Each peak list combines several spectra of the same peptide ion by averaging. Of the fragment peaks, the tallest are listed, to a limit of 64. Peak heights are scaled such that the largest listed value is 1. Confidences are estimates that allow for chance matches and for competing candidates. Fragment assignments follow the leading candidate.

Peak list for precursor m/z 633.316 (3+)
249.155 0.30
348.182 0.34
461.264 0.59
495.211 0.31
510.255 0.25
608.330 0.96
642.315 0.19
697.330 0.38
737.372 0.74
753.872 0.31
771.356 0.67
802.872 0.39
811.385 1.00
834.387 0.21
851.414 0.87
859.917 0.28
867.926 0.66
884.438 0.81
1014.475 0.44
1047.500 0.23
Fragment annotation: a2 = 249.155, y3 = 348.182, y4 = 461.264, DLHE internal = 495.211, y5 = 608.330, b5 = 642.315, y11²⁺ = 697.330, y6 = 737.372, y12²⁺ = 753.872, b6 = 771.356, y13-NH3²⁺ = 802.872, y13²⁺ = 811.385, y7-NH3 = 834.387, y7 = 851.414, y14²⁺ = 867.926, b7 = 884.438, y8 = 1014.475, b8 = 1047.500
Suggested sequence: YLDLHELYNEFINSK - high, 99%
Mods: none
Chemical formula: C88H128N20O27
Calculated mass: 1896.9258 Da
Bond coverage: 12 of 14

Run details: The sample was taken from Zea mays. Fragment ions were generated by CID.